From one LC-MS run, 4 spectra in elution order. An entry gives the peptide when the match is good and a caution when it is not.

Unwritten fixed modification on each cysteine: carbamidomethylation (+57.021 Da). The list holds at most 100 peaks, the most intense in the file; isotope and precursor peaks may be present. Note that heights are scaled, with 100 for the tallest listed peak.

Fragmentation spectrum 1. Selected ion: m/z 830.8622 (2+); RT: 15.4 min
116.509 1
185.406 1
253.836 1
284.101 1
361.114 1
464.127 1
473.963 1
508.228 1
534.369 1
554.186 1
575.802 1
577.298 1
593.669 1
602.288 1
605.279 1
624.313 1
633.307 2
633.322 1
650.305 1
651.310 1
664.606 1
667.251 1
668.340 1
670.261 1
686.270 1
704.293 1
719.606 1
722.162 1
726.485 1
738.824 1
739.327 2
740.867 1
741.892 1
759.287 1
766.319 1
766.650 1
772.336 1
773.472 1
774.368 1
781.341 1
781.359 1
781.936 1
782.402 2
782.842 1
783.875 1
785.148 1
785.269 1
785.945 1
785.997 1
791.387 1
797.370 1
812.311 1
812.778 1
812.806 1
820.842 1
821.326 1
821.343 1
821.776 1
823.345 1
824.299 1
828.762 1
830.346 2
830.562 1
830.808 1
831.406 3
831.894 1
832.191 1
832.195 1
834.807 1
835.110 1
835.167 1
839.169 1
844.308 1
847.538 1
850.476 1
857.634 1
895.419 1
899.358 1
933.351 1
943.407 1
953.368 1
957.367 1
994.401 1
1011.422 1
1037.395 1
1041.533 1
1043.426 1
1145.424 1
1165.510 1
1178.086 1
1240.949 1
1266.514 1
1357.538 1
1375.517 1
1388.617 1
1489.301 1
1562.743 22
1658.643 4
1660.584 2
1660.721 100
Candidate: LDS[+79.9663]DRVSSASSTAER, probability 55%
Identified fragments: y11++ (575.802); y12-H2O++ (624.313); y12++ (633.307); y6 (650.305); b5 (667.251); b6-H3PO4 (668.340); b6 (766.319); y9 (895.419); b9-NH3 (994.401); b9 (1011.422); b13 (1357.538); b14-H3PO4 (1388.617); precursor (1660.721)

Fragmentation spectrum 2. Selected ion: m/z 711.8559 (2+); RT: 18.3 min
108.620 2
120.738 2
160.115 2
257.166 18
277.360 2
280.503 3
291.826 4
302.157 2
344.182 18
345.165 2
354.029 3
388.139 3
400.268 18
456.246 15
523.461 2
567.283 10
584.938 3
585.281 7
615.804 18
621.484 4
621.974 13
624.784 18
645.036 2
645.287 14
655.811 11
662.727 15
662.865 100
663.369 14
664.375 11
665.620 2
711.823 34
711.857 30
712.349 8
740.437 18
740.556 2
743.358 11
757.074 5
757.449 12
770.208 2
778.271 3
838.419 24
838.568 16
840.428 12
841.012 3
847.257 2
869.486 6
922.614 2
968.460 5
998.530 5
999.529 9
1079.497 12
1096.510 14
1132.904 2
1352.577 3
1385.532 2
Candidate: LAAAEETAVS[+79.9663]PRK, probability 85%
Precursor error: +4.0 ppm; From protein: Protein PAXX (PAXX, Q9BUH6)
Identified fragments: y3 (400.268); b5 (456.246); b6-H2O (567.283); b6 (585.281); precursor-H3PO4++ (662.865); precursor-H3PO4++ iso1 (663.369); precursor++ (711.857); y7-H3PO4 (740.437); y7 (838.419); y8-H3PO4 (869.486); y9-H3PO4 (998.530); y9 (1096.510)

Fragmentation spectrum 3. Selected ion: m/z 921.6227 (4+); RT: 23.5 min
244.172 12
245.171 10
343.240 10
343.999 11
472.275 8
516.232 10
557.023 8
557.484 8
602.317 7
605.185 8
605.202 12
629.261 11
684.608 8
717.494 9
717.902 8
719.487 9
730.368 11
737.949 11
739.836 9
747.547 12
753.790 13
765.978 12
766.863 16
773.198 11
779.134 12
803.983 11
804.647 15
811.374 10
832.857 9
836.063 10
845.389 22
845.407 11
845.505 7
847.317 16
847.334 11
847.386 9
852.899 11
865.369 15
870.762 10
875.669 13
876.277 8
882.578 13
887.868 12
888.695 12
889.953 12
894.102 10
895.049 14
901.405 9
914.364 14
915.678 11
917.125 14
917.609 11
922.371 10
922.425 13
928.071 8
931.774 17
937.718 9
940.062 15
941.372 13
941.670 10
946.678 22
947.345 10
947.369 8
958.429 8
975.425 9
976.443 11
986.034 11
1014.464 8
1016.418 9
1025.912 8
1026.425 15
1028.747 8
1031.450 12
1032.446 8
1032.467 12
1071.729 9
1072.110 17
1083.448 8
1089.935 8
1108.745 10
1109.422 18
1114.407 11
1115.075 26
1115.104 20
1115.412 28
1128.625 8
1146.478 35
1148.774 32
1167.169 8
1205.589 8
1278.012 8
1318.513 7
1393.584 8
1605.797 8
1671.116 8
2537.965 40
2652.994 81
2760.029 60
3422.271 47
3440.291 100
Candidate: KGPPT[+79.9663]QELDRDSEEEEEEDDEDGEDEEEVPK, probability 55% / KGPPTQELDRDS[+79.9663]EEEEEEDDEDGEDEEEVPK, probability 35%
Positional isomers that this scan does not fully resolve.
From protein: Genetic suppressor element 1 (GSE1, Q14687)
Identified fragments, taking the likeliest candidate: y3 (343.240); y4 (472.275); y9++ (516.232); y11-H2O++ (629.261); y6 (730.368); y7 (845.389); b15-H3PO4++ (847.386); b15-NH3++ (887.868); precursor-H2O++++ (917.125); b17-H3PO4++ (976.443); b17-H2O++ (1016.418); y9 (1031.450); y9 iso1 (1032.446); b18++ (1089.935); b28+++ (1114.407); y10 (1146.478); b22-H3PO4++ (1278.012); b28++ (1671.116); b21 (2537.965); b22 (2652.994); b29-H2O (3422.271); b29 (3440.291)

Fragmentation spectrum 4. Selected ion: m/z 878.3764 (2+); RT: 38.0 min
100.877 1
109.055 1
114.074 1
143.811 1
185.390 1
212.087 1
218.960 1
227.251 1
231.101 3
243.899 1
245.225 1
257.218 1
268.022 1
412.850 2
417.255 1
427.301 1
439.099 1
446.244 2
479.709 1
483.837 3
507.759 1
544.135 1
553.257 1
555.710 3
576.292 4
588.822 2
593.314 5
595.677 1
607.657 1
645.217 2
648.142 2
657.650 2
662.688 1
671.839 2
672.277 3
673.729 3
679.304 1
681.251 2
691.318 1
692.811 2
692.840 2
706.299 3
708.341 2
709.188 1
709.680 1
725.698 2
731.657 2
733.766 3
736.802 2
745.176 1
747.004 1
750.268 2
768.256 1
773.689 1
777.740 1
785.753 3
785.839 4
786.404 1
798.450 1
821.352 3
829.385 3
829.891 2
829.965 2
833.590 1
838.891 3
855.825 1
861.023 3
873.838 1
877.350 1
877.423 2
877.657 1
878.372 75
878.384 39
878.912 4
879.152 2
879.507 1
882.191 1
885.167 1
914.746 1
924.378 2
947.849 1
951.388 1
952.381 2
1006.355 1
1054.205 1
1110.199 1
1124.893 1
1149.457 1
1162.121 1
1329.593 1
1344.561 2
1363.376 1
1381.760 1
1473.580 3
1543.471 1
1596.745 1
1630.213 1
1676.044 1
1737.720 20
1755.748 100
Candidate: NAVEEYVY[+79.9663]DFRDR, probability 75% / NAVEEY[+79.9663]VYDFRDR, probability 15%
Positional isomers that this scan does not fully resolve.
From protein: Heat shock 70 kDa protein 4L (HSPA4L, O95757)
Identified fragments, taking the likeliest candidate: y3 (446.244); y4-NH3 (576.292); y4 (593.314); y5-NH3 (691.318); b6 (706.299); y5 (708.341); y11++ (785.839); y12++ (821.352); precursor-H3PO4++ (829.385); precursor-H3PO4++ iso1 (829.891); precursor++ (878.372); y6 (951.388)

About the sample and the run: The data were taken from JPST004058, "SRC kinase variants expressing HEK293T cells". In terms of species, the sample is from Homo sapiens. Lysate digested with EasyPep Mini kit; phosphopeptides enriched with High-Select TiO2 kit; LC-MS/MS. Conditions of this sample: strain: HEK293T; material: cell lysate; extract: TiO2 phosphopeptide enrichment. Protein cleavage by trypsin.